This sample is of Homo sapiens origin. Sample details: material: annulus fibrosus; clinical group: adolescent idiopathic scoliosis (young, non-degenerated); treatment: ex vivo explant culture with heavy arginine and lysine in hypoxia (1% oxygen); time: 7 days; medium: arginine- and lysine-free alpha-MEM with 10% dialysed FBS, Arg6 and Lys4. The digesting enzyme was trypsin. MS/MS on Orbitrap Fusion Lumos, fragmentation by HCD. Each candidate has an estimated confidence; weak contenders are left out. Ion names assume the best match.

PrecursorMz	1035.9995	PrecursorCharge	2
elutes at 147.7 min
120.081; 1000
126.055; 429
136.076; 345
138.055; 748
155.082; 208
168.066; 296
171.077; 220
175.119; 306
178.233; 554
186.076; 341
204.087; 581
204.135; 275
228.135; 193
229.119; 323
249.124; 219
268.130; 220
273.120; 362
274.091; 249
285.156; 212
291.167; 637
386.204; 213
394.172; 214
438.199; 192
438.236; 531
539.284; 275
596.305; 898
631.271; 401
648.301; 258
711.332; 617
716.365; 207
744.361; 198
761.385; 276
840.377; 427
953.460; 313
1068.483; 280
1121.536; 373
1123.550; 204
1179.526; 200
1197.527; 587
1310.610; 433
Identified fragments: none
Call: none found
Neutral mass: 2069.984 Da